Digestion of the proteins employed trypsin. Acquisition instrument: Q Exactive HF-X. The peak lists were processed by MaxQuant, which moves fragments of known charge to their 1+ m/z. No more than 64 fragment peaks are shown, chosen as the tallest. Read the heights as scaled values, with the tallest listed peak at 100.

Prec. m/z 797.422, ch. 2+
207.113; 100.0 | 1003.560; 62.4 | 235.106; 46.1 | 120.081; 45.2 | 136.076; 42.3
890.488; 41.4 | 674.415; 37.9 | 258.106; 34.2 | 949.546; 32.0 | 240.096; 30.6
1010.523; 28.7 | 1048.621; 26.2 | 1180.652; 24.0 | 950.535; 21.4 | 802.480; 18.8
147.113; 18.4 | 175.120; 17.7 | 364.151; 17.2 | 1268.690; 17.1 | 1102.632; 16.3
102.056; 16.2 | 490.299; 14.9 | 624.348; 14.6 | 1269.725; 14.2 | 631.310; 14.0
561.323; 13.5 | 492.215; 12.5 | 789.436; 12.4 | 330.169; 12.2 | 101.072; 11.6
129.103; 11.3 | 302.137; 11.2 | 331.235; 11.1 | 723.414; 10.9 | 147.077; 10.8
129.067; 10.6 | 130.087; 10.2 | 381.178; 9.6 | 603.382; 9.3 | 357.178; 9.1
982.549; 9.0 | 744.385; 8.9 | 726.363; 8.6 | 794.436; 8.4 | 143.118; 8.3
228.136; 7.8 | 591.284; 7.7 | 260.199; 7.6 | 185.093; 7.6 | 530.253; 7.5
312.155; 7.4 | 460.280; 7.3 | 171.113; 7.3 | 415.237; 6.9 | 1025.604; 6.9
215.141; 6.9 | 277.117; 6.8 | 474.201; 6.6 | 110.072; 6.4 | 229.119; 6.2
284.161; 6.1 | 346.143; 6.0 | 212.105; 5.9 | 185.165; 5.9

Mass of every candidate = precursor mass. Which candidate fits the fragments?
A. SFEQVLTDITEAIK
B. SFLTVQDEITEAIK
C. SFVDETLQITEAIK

Candidate A.

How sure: very strong
Fragment matches: 147.113 (y1); 260.199 (y2); 331.235 (y3); 460.280 (y4); 561.323 (y5); 674.415 (y6); 789.436 (y7); 890.488 (y8); 1003.560 (y9); 1102.632 (y10); 235.106 (b2); 364.151 (b3); 492.215 (b4); 591.284 (b5); 129.103 (y1-H2O); 130.087 (y1-NH3); 346.143 (b3-H2O); 474.201 (b4-H2O); 207.113 (a2); 215.141 (int(LT)); 228.136 (int(QV)); 229.119 (int(DI)); 277.117 (int(FE)); 302.137 (int(TEA)); 312.155 (int(LTD-H2O)); 330.169 (int(LTD)); 357.178 (int(EQV)); 101.072 (Imm-Q); 102.056 (Imm-E); 120.081 (Imm-F)